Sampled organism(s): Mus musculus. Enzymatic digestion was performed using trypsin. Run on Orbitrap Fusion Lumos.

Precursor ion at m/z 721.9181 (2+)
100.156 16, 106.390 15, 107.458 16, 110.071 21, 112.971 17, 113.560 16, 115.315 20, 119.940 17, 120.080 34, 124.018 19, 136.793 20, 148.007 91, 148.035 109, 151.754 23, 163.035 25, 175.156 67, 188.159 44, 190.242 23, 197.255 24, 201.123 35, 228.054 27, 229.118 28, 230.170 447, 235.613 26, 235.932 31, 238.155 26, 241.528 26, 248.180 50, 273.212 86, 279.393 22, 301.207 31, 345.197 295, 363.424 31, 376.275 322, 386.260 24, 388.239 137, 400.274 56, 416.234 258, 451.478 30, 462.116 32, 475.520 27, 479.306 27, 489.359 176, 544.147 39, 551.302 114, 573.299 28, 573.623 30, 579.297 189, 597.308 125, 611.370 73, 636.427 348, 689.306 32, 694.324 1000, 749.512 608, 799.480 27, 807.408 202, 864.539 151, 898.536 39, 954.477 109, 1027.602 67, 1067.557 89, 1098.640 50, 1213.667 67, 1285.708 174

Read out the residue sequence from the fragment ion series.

The neutral mass is 1441.822 Da for the 2+ precursor at m/z 721.9181.

The y series goes from the C-terminus, and its starting value is water plus a proton (19.018):
y1 376.275: +357.257 = K(+229.16)
y2 489.359: +113.084 = L/I
y3 636.427: +147.068 = F
y4 749.512: +113.085 = L/I
y5 864.539: +115.027 = perhaps D
y6 1027.602: +163.063 = Y
y7 1098.640: +71.038 = A
Going from the last y ion to the whole peptide (MH+): 344.19 = D with the terminal +229.16

The b ions, taken from the N-terminus, build up from a proton (1.007):
b1 345.197: +344.190 = D with the terminal +229.16
b2 416.234: +71.037 = A
b3 579.297: +163.063 = Y
b4 694.324: +115.027 = perhaps D
b5 807.408: +113.084 = L/I
b6 954.477: +147.069 = F
b7 1067.557: +113.080 = L/I
MH+ - H2O - last b ion: 357.26 = K(+229.16)

So far the sequence reads (+229.16)-DAY[115.027 Da]LFLK(+229.16), with masses in place of the unread parts. I and L are not distinguished.

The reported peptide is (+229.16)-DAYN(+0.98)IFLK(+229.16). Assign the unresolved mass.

115.027 = N(+0.98) (calculated 115.027)
Total: 1441.822 Da calculated, 1441.822 Da from the precursor.

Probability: 99%
Fragment ions: 120.080 immonium F, 201.123 int. N(+0.98)I-CO, 229.118 int. N(+0.98)I, 230.170 cleaved tag, 345.197 b1, 376.275 y1, 388.239 a2, 416.234 b2, 489.359 y2, 551.302 a3, 579.297 b3, 636.427 y3, 694.324 b4, 749.512 y4, 807.408 b5, 864.539 y5, 954.477 b6, 1027.602 y6, 1067.557 b7, 1098.640 y7